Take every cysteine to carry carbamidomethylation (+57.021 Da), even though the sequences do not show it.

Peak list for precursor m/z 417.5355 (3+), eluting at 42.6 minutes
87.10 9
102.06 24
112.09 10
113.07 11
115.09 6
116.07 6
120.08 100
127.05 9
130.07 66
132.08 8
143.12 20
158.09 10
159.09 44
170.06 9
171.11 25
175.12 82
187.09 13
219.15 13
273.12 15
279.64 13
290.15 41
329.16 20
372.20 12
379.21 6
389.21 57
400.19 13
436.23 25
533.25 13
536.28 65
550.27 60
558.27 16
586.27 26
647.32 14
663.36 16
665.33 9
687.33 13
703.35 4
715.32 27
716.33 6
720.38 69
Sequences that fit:
* GDRAWEFVDR (99%)
PTMs: none
Formula: C55H79N17O17
Error: +0.5 ppm
Bond coverage: 7 of 9
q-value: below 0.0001
Precursor neutral mass: 1249.585 Da
Order not fixed by the main ion series: G1-R3
Peak assignments:
  102.06 imm(E)
  112.09 imm(R-NH3)
  120.08 imm(F)
  158.09 y1-NH3
  159.09 imm(W)
  175.12 y1
  273.12 y2-NH3
  290.15 y2
  329.16 b3
  372.20 a4
  389.21 y3
  400.19 b4
  536.28 y4
  586.27 b5
  647.32 y5-H2O
  665.33 y5
  715.32 b6
Probable second peptide in the scan: IGINGFGR, charge 2, m/z 417.23; its peaks: b2 171.11, y3 379.21, y4 436.23, y5 550.27, y6 663.36, y7 720.38

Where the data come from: The material is from Microbacterium sp. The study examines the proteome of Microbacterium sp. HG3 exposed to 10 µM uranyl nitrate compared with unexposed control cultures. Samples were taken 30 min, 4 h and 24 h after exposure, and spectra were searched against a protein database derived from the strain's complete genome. The sample: strain: HG3. Digested with trypsin. Instrument for these spectra: Q Exactive HF.